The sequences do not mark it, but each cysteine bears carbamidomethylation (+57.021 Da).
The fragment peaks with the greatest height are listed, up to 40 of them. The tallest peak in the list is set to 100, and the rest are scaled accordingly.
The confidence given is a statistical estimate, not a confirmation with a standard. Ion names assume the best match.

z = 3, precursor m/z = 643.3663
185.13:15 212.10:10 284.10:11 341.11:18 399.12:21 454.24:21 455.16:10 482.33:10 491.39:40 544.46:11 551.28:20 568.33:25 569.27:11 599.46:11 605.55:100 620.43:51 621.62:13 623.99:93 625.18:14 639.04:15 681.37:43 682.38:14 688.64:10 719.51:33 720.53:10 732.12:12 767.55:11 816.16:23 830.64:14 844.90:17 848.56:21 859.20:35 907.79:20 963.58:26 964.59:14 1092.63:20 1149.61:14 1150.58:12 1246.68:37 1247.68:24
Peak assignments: y7+ = 767.55, y9++ = 491.39, b5+ = 454.24, b9+ = 848.56, y9-H2O+ = 963.58, y9-H2O++ = 482.33, y12-H2O++ = 623.99, y5++ or b6++ = 284.10, y13++ or b14++ = 681.37, y9-H2O+ isotope = 964.59
Leading candidate: AVPEGLPLAVTISLAYSVK [medium]
Neutral mass: 1927.077 Da

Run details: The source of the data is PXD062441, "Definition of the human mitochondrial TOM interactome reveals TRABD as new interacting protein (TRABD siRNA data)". Organism: Homo sapiens. Conditions of this sample: strain: HEK293 Flp-In T-REx; material: whole cell lysate; medium: SILAC DMEM high glucose with 10% dialyzed FBS; time: 72 h after siRNA transfection; silac mix: TRABD siRNA versus non-targeting siRNA. Enzyme used for proteolysis: trypsin. MS/MS on Orbitrap Ascend, fragmentation by HCD. The fragment scans are low resolution (about ±0.5 m/z).